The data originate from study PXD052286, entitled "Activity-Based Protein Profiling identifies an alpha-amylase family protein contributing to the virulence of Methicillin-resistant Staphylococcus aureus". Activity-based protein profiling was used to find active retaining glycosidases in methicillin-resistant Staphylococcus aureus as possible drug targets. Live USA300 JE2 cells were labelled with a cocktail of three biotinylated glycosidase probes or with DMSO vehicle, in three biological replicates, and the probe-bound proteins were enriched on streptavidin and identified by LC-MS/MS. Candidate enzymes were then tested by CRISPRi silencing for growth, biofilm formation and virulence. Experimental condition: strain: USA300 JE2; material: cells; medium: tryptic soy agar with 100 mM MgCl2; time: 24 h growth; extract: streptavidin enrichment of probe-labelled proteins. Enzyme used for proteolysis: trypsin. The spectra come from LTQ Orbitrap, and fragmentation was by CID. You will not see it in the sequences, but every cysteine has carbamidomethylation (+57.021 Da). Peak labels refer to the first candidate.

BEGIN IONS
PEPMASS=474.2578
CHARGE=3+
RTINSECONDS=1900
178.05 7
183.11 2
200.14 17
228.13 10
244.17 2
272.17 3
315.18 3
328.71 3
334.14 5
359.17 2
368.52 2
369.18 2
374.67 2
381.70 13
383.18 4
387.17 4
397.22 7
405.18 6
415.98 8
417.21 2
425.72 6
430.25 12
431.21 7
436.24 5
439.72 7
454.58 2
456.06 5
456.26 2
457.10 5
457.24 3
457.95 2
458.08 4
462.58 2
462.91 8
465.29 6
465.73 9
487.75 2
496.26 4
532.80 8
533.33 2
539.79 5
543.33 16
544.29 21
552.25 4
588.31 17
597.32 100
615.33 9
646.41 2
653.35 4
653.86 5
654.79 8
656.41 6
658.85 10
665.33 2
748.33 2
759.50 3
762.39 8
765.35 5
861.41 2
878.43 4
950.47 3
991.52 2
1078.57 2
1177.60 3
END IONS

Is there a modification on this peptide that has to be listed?
No, none.

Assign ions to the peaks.
a2 at 200.14, b2 at 228.13, y2 at 244.17, y4++ at 272.17, int(WK) at 315.18, y5++ at 328.71, b7-NH3++ at 374.67, b7++ at 383.18, y3 at 430.25, b8-NH3++ at 431.21, y11+++ at 436.24, b8++ at 439.72, b9-NH3++ at 487.75, b9++ at 496.26, y9++ at 532.80, y4 at 543.33, y10-H2O++ at 588.31, y10++ at 597.32, b11++ at 653.35, y11++ at 653.86, y5 at 656.41, b7-NH3 at 748.33, b7 at 765.35, b8-NH3 at 861.41, b8 at 878.43, b9 at 991.52, b10 at 1177.60

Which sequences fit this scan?
NIEGHDVLLWKP
Estimated confidence: 99%